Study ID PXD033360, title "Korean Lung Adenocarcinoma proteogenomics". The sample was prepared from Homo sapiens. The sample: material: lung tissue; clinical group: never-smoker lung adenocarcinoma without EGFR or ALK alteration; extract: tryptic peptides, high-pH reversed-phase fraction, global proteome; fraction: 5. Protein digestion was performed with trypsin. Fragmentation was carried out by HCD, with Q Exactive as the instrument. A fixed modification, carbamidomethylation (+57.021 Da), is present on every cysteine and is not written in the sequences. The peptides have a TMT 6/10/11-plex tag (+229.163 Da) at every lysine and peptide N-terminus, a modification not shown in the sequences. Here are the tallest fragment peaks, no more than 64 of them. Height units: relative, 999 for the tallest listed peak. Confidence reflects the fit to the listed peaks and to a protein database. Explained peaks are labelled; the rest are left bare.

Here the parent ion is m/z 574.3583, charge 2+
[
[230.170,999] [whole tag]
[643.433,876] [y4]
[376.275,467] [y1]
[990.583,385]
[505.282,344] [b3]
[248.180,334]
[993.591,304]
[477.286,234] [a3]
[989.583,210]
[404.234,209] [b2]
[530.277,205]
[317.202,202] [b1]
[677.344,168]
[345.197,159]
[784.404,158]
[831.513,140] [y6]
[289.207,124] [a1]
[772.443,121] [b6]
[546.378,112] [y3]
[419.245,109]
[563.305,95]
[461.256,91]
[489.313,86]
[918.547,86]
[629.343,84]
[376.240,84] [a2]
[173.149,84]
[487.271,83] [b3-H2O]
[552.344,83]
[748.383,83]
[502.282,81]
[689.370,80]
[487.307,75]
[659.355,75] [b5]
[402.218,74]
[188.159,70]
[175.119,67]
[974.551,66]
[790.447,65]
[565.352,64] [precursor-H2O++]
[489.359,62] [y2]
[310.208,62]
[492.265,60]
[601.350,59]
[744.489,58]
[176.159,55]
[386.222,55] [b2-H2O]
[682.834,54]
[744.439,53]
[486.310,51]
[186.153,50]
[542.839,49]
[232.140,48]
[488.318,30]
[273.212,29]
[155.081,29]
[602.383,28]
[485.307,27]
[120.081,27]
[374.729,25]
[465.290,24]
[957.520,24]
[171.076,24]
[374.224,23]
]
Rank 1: SSTPGLK (99%)
Error: +0.5 ppm; Explained intensity: 50%; Backbone bonds with an ion: 6 of 6; Source protein: Transducin-like enhancer protein 3 (TLE3, Q04726); Order taken from the database: none